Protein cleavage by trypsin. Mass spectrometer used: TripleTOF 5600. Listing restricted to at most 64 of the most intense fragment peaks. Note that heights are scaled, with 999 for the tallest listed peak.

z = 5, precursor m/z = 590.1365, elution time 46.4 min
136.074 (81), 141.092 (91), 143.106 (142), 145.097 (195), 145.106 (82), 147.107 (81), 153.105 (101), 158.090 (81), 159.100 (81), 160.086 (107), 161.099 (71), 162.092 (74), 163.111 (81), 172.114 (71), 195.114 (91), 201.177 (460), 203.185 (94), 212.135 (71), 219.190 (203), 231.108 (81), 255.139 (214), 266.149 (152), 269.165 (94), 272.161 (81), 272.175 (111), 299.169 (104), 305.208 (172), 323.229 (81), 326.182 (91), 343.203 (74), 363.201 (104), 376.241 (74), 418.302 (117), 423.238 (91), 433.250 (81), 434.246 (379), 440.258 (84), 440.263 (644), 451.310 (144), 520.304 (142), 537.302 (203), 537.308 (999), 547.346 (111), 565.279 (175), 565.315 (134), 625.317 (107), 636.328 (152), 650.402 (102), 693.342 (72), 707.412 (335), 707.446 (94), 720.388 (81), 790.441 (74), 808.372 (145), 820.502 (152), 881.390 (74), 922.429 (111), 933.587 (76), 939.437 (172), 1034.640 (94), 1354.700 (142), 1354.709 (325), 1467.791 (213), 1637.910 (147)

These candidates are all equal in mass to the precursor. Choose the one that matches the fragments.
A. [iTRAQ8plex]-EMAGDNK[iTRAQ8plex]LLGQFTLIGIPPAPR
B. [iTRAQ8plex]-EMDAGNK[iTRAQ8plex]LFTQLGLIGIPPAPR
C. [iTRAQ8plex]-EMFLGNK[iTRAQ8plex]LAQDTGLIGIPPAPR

Choice A ([iTRAQ8plex]-EMAGDNK[iTRAQ8plex]LLGQFTLIGIPPAPR). Totals of matched b and y ions: 17 for A, 13 for B and 9 for C.

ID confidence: 0.99
Labelled peaks: [(272.175, "y2"), (343.203, "y3"), (440.263, "y4"), (537.308, "y5"), (269.165, "y5++"), (650.402, "y6"), (707.412, "y7"), (820.502, "y8"), (933.587, "y9"), (1034.640, "y10"), (636.328, "b3"), (693.342, "b4"), (808.372, "b5"), (922.429, "b6"), (1354.709, "b7"), (1467.791, "b8"), (1637.910, "b10"), (158.090, "y1-NH3"), (326.182, "y3-NH3"), (423.238, "y4-NH3"), (537.302, "a2"), (195.114, "internal PP"), (266.149, "internal PPA"), (299.169, "internal LGQ"), (363.201, "internal PPAP"), (547.346, "internal NK[iTRAQ8plex]")]